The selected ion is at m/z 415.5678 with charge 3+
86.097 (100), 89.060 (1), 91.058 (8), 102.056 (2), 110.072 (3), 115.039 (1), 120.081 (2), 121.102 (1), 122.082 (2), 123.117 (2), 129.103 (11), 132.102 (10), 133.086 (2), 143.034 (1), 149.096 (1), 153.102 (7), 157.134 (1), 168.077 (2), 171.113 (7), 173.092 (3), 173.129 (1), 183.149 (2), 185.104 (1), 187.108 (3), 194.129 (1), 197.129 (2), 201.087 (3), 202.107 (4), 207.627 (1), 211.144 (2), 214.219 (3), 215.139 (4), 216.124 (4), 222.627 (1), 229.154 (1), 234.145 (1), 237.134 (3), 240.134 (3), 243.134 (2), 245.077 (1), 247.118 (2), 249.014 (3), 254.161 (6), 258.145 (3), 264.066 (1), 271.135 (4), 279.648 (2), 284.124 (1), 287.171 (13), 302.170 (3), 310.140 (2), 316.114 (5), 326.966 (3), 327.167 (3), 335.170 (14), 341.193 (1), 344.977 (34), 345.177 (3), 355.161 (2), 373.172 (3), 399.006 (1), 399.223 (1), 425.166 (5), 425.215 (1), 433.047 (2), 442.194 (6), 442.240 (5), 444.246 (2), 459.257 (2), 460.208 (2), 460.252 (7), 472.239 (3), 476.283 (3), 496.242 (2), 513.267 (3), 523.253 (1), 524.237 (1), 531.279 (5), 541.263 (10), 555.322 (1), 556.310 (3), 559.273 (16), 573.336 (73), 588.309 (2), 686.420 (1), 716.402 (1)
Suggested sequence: KEDVSIPRSTL
Chance of being right: 99%
Mods: none
Formula: C53H93N15O19
Calculated mass: 1243.6772 Da
Precursor mass error: +3.5 ppm
Explained intensity: 60%
Bond coverage: 7 of 10
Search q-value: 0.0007
From protein: Myomegalin (PDE4DIP, Q5VU43)
Location: 732-742
Observed mass: 1243.682 Da
Order taken from the database: K1-E2, R8-T10
Explained peaks: 86.097 is L/I immonium | 573.336 is y5 | 559.273 is b5 | 287.171 is y5(2+) | 541.263 is b5-H2O | 132.102 is y1 | 254.161 is PR internal | 442.240 is PRST internal | 531.279 is a5 | 215.139 is y2-H2O | 271.135 is b5-H2O(2+) | 373.172 is b3 | 345.177 is a3 | 240.134 is b2-H2O | 302.170 is y3-H2O | 472.239 is b4 | 556.310 is y5-NH3 | 187.108 is VS internal | 476.283 is y4 | 258.145 is b2 | 102.056 is E immonium | 183.149 is IP-CO internal | 355.161 is b3-H2O | 459.257 is y4-NH3 | 444.246 is a4 | 211.144 is IP internal | 555.322 is y5-H2O | 245.077 is ED internal | 341.193 is PRS internal | 686.420 is y6

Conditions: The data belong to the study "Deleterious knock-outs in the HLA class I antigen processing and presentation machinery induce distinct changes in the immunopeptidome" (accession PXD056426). Biological source: Homo sapiens. Recorded for this sample: strain: HAP1; material: cultured cells; extract: HLA class I immunopeptides (W6/32 immunoprecipitation). The experiment did not involve protease digestion of the sample. These are HCD spectra acquired on Q Exactive HF.